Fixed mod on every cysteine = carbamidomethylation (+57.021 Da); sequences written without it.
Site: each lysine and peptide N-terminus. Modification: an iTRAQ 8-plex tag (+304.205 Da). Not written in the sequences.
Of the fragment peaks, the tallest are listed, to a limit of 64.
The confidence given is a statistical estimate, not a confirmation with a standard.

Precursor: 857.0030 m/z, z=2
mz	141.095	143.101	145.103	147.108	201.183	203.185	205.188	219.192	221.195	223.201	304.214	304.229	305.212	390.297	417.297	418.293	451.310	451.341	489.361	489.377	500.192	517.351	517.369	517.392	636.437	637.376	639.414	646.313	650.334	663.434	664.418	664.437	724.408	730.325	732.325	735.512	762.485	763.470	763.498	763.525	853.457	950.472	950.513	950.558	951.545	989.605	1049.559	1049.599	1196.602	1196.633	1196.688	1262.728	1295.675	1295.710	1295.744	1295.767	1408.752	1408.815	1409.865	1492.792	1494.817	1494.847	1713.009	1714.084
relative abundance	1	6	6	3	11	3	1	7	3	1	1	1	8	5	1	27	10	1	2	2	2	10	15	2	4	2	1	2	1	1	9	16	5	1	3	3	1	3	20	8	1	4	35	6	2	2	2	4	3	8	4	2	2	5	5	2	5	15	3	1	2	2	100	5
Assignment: LVFVPESGEK - 0.99
Modified residues: only the fixed ones
Formula: C65[13C]14H129N17[15N]2O22
Intensity explained: 38%
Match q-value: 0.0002
Species: Arachis hypogaea
Order taken from the database: G8-E9
Annotated peaks: 305.212 whole tag | 390.297 a1 | 418.293 b1 | 451.310 y1 | 489.377 a2 | 517.369 b2 | 636.437 a3 | 637.376 y3 | 664.437 b3 | 724.408 y4 | 763.498 b4 | 853.457 y5 | 950.513 y6 | 989.605 b6 | 1049.559 y7 | 1196.633 y8 | 1295.710 y9

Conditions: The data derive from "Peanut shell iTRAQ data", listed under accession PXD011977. Sample: Arachis hypogaea. The sample was digested using trypsin. Acquisition instrument: TripleTOF 5600.